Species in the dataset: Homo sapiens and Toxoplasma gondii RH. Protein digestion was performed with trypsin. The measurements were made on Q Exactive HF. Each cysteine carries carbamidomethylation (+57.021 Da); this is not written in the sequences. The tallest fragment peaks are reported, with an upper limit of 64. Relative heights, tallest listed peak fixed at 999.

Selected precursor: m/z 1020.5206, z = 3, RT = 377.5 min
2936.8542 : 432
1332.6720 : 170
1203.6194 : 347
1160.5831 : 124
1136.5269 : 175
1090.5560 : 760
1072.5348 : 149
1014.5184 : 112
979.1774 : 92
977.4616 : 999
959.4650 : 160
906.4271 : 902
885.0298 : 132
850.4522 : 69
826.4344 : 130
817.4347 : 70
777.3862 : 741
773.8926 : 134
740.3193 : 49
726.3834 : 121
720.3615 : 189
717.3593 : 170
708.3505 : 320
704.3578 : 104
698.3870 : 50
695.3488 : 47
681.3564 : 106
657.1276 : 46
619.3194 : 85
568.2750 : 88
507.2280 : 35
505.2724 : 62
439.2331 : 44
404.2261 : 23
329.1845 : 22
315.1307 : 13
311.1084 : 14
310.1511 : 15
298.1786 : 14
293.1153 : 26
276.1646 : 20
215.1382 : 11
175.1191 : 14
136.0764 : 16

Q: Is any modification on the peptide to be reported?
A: Yes, modified as follows: oxidation on M9.

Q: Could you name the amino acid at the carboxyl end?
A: That is arginine (R).

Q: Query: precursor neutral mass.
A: Using (m/z − 1.00728) × 3, the mass is 3058.540 Da.

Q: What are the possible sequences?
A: QSLQQLQYM[+15.9949]LTTLYELLAEGTNTQTR (prob. 0.99)

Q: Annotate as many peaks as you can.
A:
136.0764 Y immonium
175.1191 y1
215.1382 int(LT)
276.1646 y2
293.1153 int(YE)
311.1084 int(YM[+15.9949])
329.1845 b3
404.2261 y3
439.2331 b4-H2O
505.2724 y4
568.2750 b5-NH3
619.3194 y5
681.3564 b6-NH3
698.3870 b6
720.3615 y6
777.3862 y7
826.4344 b7
906.4271 y8
959.4650 y9-H2O
977.4616 y9
1014.5184 parent-H2O^3
1072.5348 y10-H2O
1090.5560 y10
1136.5269 b9
1203.6194 y11
1332.6720 y12

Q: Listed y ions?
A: y1, y2, y3, y4, y5, y6, y7, y8, y9, y10, y11 and y12.

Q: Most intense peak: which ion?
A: Peak m/z 977.4616 -> y9: the last 9 residues (AEGTNTQTR), charge 1+.

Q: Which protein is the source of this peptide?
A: Eukaryotic translation initiation factor 3 subunit E (BN1205_020770, B6KDN0, Toxoplasma gondii), residues 153 to 178.